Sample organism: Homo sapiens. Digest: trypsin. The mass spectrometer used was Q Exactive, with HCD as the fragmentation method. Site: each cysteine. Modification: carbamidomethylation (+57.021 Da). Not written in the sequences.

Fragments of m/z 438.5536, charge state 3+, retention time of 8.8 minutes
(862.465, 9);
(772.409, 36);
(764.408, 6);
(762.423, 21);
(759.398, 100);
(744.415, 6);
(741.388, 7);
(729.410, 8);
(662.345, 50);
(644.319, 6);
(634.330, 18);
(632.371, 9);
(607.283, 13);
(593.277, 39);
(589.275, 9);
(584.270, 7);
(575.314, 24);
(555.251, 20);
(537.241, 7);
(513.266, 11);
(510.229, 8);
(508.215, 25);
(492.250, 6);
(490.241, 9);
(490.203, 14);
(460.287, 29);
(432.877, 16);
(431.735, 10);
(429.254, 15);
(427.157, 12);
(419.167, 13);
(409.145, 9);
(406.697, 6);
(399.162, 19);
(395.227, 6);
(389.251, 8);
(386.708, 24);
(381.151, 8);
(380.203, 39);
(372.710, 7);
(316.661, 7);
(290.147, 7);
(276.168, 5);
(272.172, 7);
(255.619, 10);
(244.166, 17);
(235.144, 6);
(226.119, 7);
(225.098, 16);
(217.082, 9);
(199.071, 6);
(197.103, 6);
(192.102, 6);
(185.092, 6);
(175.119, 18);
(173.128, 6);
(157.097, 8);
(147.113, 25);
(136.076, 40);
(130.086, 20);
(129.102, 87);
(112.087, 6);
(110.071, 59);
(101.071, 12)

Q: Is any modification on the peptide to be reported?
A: No modifications to list.

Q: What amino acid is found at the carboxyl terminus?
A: Arginine [R].

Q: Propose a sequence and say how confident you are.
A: KSDSHPSDALTR, probability 99%

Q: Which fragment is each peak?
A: 175.119 -> y1, 276.168 -> y2, 389.251 -> y3, 460.287 -> y4, 575.314 -> y5, 662.345 -> y6, 759.398 -> y7, 380.203 -> y7^2+, 492.250 -> y9^2+, 593.277 -> y11^2+, 555.251 -> b5, 741.388 -> y7-H2O, 584.270 -> y11-H2O^2+, 537.241 -> b5-H2O, 419.167 -> b8-NH3^2+, 432.877 -> prec-NH3^3+, 157.097 -> int PS-CO, 185.092 -> int PS, 197.103 -> int SH-CO, 225.098 -> int SH, 427.157 -> int SDSH, 110.071 -> Imm-H, 112.087 -> Imm-R-NH3

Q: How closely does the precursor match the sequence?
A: We calculate m/z 438.5530, so the error is +1.4 ppm.

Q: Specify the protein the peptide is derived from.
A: Very long-chain specific acyl-CoA dehydrogenase, mitochondrial (ACADVL, P49748), residues 51 to 62.